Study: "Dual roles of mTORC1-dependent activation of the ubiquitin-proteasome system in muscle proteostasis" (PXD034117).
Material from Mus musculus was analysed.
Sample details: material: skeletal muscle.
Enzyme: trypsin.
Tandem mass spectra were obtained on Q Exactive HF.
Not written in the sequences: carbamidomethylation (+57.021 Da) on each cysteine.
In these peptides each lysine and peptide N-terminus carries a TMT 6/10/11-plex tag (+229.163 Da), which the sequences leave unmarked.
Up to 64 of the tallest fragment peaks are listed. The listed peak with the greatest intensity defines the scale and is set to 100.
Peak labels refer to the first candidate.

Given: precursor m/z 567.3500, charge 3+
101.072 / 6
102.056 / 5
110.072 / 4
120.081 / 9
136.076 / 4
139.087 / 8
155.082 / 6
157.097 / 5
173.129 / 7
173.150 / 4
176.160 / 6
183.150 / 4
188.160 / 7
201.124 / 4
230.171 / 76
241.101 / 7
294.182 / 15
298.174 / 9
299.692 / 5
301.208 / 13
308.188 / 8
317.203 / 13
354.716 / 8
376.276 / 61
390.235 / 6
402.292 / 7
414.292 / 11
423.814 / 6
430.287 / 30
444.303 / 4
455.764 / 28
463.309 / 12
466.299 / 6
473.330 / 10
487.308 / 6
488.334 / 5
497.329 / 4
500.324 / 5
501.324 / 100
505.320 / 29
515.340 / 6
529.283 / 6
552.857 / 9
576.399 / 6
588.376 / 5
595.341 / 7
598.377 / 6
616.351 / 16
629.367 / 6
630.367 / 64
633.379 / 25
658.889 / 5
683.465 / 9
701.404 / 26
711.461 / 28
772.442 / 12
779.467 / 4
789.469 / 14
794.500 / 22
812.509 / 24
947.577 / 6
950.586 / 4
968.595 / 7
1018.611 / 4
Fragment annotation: 376.276 y1, 505.320 y2, 633.379 y3, 789.469 y5, 317.203 b1, 430.287 b2, 501.324 b3, 598.377 b4, 711.461 b5, 812.509 b6, 968.595 b8, 487.308 y2-H2O, 616.351 y3-NH3, 308.188 y3-H2O++, 772.442 y5-NH3, 794.500 b6-H2O, 950.586 b8-H2O, 402.292 a2, 473.330 a3, 683.465 a5, 157.097 int VG, 173.129 int TV-CO, 201.124 int TV, 101.072 imm(Q), 102.056 imm(E), 230.171 intact tag
Top hit: SLAPLTVGVQEK (0.99)
Chemical formula: C71[13C]8H136N16[15N]2O22; Theoretical neutral mass: 1699.0286 Da; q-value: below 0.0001; Protein: Apolipoprotein A-IV (Apoa4, P06728); Protein positions: 222-233; Taxon: Mus musculus; Observed mass: 1699.028 Da; Order taken from the database: none